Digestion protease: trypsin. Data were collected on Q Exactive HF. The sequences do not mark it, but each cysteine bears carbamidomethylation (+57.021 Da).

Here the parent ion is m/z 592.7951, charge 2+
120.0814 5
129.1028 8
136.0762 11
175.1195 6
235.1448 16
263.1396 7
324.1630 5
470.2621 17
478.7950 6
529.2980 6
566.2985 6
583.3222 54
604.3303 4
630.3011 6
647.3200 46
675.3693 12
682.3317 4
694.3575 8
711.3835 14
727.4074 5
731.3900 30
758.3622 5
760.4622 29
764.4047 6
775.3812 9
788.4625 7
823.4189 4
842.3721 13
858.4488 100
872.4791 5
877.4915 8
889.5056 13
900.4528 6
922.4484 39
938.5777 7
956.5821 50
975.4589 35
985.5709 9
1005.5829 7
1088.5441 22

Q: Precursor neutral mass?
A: 1183.576 Da, obtained as 2 × (m/z − 1.00728).

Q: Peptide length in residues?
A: Number of residues: 9.

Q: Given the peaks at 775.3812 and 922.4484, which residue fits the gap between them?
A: The gap equals 147.0672 and corresponds to phenylalanine (F), which has a residue mass of 147.0684.

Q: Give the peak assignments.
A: 175.12 = y(1) +R | 647.32 = y(5) | 324.16 = y(5)++ | 775.38 = y(6) +Q | 922.45 = y(7) +F | 263.14 = b(2) +YV | 583.32 = y(5)-CH4SO | 711.38 = y(6)-CH4SO | 858.45 = y(7)-CH4SO | 235.14 = a(2) | 120.08 = imm F | 136.08 = imm Y

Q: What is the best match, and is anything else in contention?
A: YVFQPM(ox)LDR
Confidence: 99%

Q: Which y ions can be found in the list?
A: y1, y5, y6 and y7.